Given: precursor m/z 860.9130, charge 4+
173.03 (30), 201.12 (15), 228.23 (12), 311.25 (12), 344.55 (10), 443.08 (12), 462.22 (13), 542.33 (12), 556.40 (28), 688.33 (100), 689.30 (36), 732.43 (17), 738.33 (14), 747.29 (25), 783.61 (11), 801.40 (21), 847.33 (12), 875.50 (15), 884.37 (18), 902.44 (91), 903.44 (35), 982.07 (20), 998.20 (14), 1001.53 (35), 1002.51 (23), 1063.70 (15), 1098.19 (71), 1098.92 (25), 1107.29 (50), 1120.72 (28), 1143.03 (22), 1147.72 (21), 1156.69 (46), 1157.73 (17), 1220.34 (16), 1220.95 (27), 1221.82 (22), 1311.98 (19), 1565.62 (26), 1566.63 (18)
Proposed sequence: TVESDSHGAFC(+57.02)FQVKPGDYSVQVTLPESEVK, 90%
Chemical formula: C151H230N38O52S | Calculated monoisotopic mass: 3439.6242 Da | Species: Danio rerio
Peak labels: 173.03 [a2], 201.12 [b2], 228.23 [y2-18], 462.22 [y4], 688.33 [y6], 689.30 [y6 iso1], 738.33 [b7-18 or b20^3+], 783.61 [b14^2+], 801.40 [y7], 847.33 [b15^2+ or b23^3+], 884.37 [b9], 902.44 [y8], 903.44 [y8 iso1], 982.07 [b18^2+], 1001.53 [y9], 1002.51 [y9 iso1], 1063.70 [b19^2+], 1098.19 [b20-18^2+], 1098.92 [b30^3+ or b20-17^2+], 1107.29 [b20^2+], 1147.72 [b21-18^2+], 1156.69 [b21^2+], 1220.95 [b22^2+], 1565.62 [b14], 1566.63 [b14 iso1]

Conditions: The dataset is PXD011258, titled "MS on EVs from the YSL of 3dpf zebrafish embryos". The biological material was derived from Danio rerio. Experimental condition: material: extracellular vesicles. Digestion was done with trypsin. Note that the data were acquired on LTQ Orbitrap with HCD fragmentation. Fragment tolerance: 0.5 m/z.